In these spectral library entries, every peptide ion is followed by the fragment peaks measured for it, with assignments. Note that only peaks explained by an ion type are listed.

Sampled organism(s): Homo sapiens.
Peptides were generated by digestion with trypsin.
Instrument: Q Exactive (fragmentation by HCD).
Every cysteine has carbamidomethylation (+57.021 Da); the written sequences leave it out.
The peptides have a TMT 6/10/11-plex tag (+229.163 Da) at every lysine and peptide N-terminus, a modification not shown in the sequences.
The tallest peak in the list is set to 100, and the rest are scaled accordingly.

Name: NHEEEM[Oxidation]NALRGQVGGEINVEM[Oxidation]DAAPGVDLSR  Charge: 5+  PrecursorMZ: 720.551
743.405 [100%] (y7); 814.442 [42%] (y8); 370.182 [33%] (b4++); 375.234 [32%] (y3);
481.272 [31%] (b2); 305.661 [31%] (b3++); 230.170 [26%] (cleaved tag); 434.704 [24%] (b5++);
646.354 [22%] (y6); 372.205 [18%] (y7++); 998.971 [18%] (b16++); 344.212 [17%] (b1);
885.475 [14%] (y9); 610.315 [14%] (b3); 453.276 [13%] (a2); 241.139 [12%] (b2++);
1212.583 [12%] (y12-CH4SO); 552.264 [9%] (b12+++); 175.119 [9%] (y1); 369.176 [9%] (int PGVD);
827.886 [7%] (b12++); 868.399 [5%] (b5); 508.220 [5%] (b6++); 155.082 [5%] (int PG);
726.378 [5%] (y7-NH3); 877.433 [5%] (b13++); 666.315 [4%] (b16+++); 228.135 [4%] (int QV);
739.355 [4%] (b4)
Estimated confidence: very likely

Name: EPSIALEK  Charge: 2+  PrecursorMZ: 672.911
230.170 [100%] (cleaved tag); 359.213 [60%] (b1); 376.275 [50%] (y1); 986.608 [43%] (y7);
331.218 [34%] (a1); 689.440 [23%] (y4); 618.403 [18%] (y3); 505.317 [17%] (y2);
727.417 [15%] (b5); 656.378 [11%] (b4); 628.387 [11%] (a4); 185.092 [8%] (int PS);
369.213 [8%] (int PSIA); 663.904 [7%] (parent-H2O++); 840.502 [7%] (b6); 543.298 [7%] (b3);
157.097 [7%] (int PS-CO); 802.524 [6%] (y5); 889.548 [4%] (y6); 298.175 [3%] (int PSI);
969.544 [3%] (b7); 493.808 [3%] (y7++); 359.248 [2%] (y1-NH3)
Estimated confidence: near certain

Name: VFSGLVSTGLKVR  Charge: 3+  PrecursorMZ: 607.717
230.170 [100%] (cleaved tag); 620.361 [50%] (b4); 733.445 [43%] (b5); 989.629 [37%] (y7);
175.119 [35%] (y1); 746.955 [30%] (y12++); 301.244 [28%] (a1); 832.506 [27%] (b6);
120.081 [26%] (F immonium); 329.238 [25%] (b1); 705.450 [14%] (a5); 673.421 [13%] (y11++);
1088.702 [13%] (y8); 476.307 [13%] (b2); 1345.839 [11%] (y11); 274.118 [11%] (int FSG-H2O);
563.341 [10%] (b3); 972.603 [10%] (y7-NH3); 784.523 [9%] (y5-NH3); 774.484 [9%] (b11++);
902.598 [9%] (y6); 801.551 [9%] (y5); 601.713 [8%] (parent-H2O+++); 292.129 [8%] (int FSG)
Estimated confidence: near certain

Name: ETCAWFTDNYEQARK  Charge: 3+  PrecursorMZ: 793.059
569.314 [100%] (y7++); 230.170 [99%] (cleaved tag); 691.329 [62%] (b4); 877.407 [54%] (b5);
376.275 [41%] (y1); 620.292 [38%] (b3); 359.213 [36%] (b1); 1240.551 [32%] (b8);
159.092 [26%] (W immonium); 1353.701 [25%] (y9); 849.417 [24%] (a5); 331.218 [24%] (a1);
1500.768 [24%] (y10); 120.081 [23%] (F immonium); 460.260 [23%] (b2); 586.387 [22%] (y3-NH3);
366.240 [21%] (y4++); 663.331 [20%] (a4); 1137.623 [19%] (y7); 136.076 [17%] (Y immonium);
1024.479 [16%] (b6); 843.925 [16%] (y11++); 750.887 [15%] (y10++); 787.387 [15%] (parent-NH3+++);
714.447 [14%] (y4-NH3); 879.444 [14%] (y12++); 592.296 [14%] (a3); 1009.983 [13%] (y14++);
843.489 [12%] (y5-NH3); 731.474 [12%] (y4); 1252.647 [10%] (y8); 515.351 [10%] (y2-NH3);
512.293 [10%] (y6++); 1686.848 [10%] (y11); 677.350 [9%] (y9++); 432.266 [9%] (a2);
1120.601 [5%] (y7-NH3); 959.456 [5%] (y13++); 1023.581 [5%] (y6); 1483.743 [5%] (y10-NH3);
560.800 [5%] (y7-NH3++); 333.122 [5%] (int TCA); 787.057 [4%] (parent-H2O+++); 860.514 [4%] (y5);
232.075 [4%] (int CA); 1235.616 [4%] (y8-NH3)
Estimated confidence: near certain

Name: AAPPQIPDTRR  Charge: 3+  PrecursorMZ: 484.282
372.245 [100%] (b2); 230.170 [34%] (cleaved tag); 175.119 [32%] (y1); 216.637 [17%] (y3++);
694.407 [14%] (b5); 301.207 [14%] (b1); 469.297 [13%] (b3); 644.346 [11%] (y5);
322.677 [11%] (y5++); 627.320 [10%] (y5-NH3); 432.268 [10%] (y3); 323.171 [9%] (int PPQ);
415.242 [8%] (y3-NH3); 626.339 [8%] (y5-H2O); 540.302 [8%] (y9++); 666.416 [7%] (a5);
344.250 [7%] (a2); 226.119 [6%] (int PQ); 273.213 [3%] (a1); 470.236 [3%] (int PDTR);
1019.569 [2%] (b8); 807.491 [2%] (b6); 436.258 [2%] (int PPQI); 158.092 [2%] (y1-NH3)
Estimated confidence: near certain